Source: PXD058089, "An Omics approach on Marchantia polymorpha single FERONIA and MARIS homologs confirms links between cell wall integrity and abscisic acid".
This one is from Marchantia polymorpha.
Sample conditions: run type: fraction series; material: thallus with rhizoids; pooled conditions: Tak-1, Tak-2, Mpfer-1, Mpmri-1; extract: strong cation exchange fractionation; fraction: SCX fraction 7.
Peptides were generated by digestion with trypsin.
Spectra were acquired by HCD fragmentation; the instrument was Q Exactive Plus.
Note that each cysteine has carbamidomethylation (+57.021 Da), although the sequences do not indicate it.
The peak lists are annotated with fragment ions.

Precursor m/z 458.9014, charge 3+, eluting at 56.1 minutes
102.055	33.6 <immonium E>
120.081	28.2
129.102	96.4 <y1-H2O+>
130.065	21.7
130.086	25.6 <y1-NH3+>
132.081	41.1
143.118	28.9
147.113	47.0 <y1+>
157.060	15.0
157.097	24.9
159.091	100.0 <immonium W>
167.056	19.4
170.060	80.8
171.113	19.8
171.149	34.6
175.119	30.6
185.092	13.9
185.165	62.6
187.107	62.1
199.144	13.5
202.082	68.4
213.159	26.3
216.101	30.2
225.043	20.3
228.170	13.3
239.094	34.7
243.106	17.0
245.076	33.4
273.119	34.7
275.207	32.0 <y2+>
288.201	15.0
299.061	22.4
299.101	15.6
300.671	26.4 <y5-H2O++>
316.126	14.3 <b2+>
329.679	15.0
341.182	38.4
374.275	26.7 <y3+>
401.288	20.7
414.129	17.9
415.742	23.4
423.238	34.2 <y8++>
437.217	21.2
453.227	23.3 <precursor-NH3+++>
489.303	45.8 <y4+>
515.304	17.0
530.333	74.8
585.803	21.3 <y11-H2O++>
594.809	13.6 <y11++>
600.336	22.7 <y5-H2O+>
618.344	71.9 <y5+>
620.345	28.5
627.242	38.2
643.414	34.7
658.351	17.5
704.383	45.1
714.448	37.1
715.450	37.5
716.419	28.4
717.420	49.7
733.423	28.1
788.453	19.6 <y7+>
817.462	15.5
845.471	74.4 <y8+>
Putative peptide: WEDVGGLEDVKK
Reliability: confident
Monoisotopic mass: 1373.6827 Da; Error: -0.2 ppm; Matched intensity: 34%; Backbone bonds with an ion: 9 of 11; Observed mass: 1373.682 Da; Stretches of unproven order: D3-V4, G6-L7